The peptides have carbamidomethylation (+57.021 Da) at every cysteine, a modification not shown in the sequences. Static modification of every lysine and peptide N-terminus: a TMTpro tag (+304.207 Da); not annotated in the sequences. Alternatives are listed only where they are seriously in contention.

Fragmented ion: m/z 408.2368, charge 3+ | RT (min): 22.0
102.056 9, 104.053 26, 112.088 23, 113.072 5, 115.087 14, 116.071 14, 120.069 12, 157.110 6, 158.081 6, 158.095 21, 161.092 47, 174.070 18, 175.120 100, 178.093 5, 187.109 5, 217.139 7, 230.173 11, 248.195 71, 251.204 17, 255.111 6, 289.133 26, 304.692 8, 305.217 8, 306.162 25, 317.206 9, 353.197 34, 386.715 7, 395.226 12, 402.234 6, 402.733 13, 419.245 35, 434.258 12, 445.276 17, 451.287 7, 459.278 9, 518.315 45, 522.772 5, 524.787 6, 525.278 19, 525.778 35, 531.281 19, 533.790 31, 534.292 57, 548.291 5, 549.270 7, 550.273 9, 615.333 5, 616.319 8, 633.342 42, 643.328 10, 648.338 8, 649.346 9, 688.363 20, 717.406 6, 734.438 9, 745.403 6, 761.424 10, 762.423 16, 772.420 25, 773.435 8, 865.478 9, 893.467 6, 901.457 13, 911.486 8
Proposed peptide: ERDVIMR (very high)
Molecular formula: C45[13C]7H92N14[15N]2O15S
Monoisotopic mass: 1221.6824 Da
Precursor mass error: +5.0 ppm
Share of listed intensity explained: 47%
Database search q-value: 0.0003
Residues whose order the peaks leave open: none
Peak annotations:
102.056	E immonium
104.053	M immonium
112.088	R-NH3 immonium
157.110	y1-H2O
158.095	y1-NH3
175.120	y1
289.133	y2-NH3
305.217	cleaved tag
306.162	y2
353.197	b3 2+
386.715	y6-NH3 2+
395.226	y6 2+
402.234	prec-H2O 3+
402.733	b4 2+
419.245	y3
434.258	b1
459.278	b5 2+
518.315	y4
615.333	y5-H2O
616.319	y5-NH3
633.342	y5
688.363	b3-NH3
772.420	y6-NH3

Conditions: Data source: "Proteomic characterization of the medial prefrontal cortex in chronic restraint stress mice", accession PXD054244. Source organism: Mus musculus. enzyme=trypsin. The mass spectrometer was Orbitrap Fusion Lumos.